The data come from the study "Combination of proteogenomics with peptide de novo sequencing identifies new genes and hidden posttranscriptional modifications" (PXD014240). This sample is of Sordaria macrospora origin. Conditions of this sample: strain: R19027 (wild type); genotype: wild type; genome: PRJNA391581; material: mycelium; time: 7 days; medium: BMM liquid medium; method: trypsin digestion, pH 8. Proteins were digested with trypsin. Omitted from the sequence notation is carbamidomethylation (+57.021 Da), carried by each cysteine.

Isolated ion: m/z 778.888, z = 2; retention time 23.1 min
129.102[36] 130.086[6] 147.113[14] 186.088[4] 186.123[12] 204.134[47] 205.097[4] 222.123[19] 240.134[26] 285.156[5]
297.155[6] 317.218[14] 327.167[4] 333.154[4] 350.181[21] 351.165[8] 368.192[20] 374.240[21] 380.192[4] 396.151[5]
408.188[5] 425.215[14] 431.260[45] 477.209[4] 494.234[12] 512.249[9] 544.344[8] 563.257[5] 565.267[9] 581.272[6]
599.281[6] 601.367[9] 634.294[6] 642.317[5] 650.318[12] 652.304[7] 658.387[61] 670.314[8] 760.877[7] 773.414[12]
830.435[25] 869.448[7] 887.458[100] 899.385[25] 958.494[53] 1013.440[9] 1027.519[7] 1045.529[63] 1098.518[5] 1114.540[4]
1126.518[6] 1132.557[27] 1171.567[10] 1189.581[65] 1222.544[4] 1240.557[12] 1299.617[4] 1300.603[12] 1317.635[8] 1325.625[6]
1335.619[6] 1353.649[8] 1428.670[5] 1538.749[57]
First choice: [-17.0265]-QKQGSSAGGDGGLGGLGK
P(correct): 99%
Elemental formula: C63H105N21O25
Calculated mass: 1555.7590 Da
Explained intensity: 87%
Bonds covered: 16 of 17
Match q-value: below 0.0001
Stretches of unproven order: Q1-K2
Peak labels: y11 = 887.458 | y15 = 1189.581 | y13 = 1045.529 | y8 = 658.387 | y12 = 958.494 | y2 = 204.134 | y5 = 431.260 | y1-H2O = 129.102 | y14 = 1132.557 | b2 = 240.134 | y10 = 830.435 | b10 = 899.385 | y4 = 374.240 | b3-H2O = 350.181 | b3 = 368.192 | b2-H2O = 222.123 | y3 = 317.218 | b4 = 425.215 | y1 = 147.113 | y16-NH3 = 1300.603 | y9 = 773.414 | b15 = 1240.557 | b5-H2O = 494.234 | y16-H2O^2 = 650.318 | y2-H2O = 186.123 | y15-H2O = 1171.567 | b5 = 512.249 | y7 = 601.367 | b3-NH3 = 351.165 | y6 = 544.344 | b7 = 670.314 | b16 = 1353.649 | y16 = 1317.635 | y13-H2O = 1027.519 | y11-H2O = 869.448 | b7-H2O = 652.304 | y1-NH3 = 130.086 | b6 = 599.281 | b16-H2O = 1335.619 | b6-H2O = 581.272 | b13 = 1126.518 | a13 = 1098.518 | a7 = 642.317 | GGLG internal = 285.156 | b4-NH3 = 408.188 | y16-H2O = 1299.617 | y14-H2O = 1114.540 | QG internal = 186.088 | b15-H2O = 1222.544